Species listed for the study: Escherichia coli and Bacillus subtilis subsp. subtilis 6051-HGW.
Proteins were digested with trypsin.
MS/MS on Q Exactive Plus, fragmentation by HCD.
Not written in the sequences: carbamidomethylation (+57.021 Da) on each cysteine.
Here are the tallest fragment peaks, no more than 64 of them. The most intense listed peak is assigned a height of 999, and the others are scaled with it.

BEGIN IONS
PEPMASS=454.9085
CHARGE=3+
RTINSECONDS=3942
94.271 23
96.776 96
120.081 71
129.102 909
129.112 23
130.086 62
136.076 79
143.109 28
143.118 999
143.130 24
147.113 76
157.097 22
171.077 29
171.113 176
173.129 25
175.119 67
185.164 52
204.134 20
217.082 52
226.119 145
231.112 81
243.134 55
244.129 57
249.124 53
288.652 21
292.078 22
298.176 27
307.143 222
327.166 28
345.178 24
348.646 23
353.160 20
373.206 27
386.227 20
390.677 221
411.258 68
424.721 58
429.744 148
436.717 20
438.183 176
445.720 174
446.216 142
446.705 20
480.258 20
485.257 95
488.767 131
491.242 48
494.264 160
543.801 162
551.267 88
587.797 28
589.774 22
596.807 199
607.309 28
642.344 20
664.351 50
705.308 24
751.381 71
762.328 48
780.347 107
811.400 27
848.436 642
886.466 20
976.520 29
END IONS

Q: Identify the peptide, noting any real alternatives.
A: AVTDKPSLLMCK
Probability: 99%

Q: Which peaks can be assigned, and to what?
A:
* 129.102 = y1-H2O
* 130.086 = y1-NH3
* 143.118 = a2
* 147.113 = y1
* 171.113 = b2
* 217.082 = internal TD
* 244.129 = internal DK
* 292.078 = internal MC
* 298.176 = internal PSL
* 307.143 = y2
* 327.166 = internal TDK-H2O
* 345.178 = internal TDK
* 411.258 = internal PSLL
* 424.721 = y7^2+
* 438.183 = y3
* 480.258 = y8-NH3^2+
* 488.767 = y8^2+
* 551.267 = y4
* 587.797 = y10-H2O^2+
* 596.807 = y10^2+
* 664.351 = y5
* 751.381 = y6
* 848.436 = y7
* 976.520 = y8

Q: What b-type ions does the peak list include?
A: b2.

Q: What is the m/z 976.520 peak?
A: The signal at m/z 976.520 corresponds to y8, namely the last 8 residues (KPSLLMCK), charge 1+.